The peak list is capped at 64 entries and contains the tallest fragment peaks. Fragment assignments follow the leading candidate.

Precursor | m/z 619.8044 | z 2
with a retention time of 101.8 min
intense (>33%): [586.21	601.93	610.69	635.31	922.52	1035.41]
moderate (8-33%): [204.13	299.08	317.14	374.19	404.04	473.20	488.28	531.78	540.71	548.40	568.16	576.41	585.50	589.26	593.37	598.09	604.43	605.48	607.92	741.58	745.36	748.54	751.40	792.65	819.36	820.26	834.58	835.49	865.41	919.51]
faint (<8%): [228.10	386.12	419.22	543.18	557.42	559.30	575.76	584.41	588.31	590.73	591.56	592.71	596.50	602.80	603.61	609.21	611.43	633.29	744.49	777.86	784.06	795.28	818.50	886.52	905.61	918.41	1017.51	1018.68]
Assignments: y2 204.13; b2-H2O 228.10; b3-H2O 299.08; b3 or y3 317.14; y4 374.19; b4-H2O 386.12; b4 404.04; b5-H2O 473.20; y5 488.28; y11 2+ 540.71; b6-H2O 586.21; b6 604.43; precursor-H2O 2+ 610.69; y6 635.31; y7 748.54; b7 751.40; y8-NH3 818.50; y8 835.49; b8 865.41; y9 922.52; b10-H2O 1017.51; b10-H2O iso1 1018.68; b10 1035.41
Candidates, best first:
1. (+43.01)-DSASSIFNGIGK [probable, 90%]
Calculated mass: 1237.5939 Da
Precursor mass error: +0.3 ppm
Intensity explained: 55%
Backbone bonds with an ion: 8 of 11
Taxon: Bacillus subtilis
Measured neutral mass: 1237.594 Da
Order taken from the database: S2-A3, G9-I10, G11-K12

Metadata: The biological material was derived from Bacillus subtilis subsp. subtilis str. 168. Conditions of this sample: strain: 168 trp+; material: cells; extract: Lys-C digest; method: LTQ Orbitrap Elite, CID. Fragmentation was done with CID. Low-resolution MS/MS; allow 0.5 m/z on fragment masses.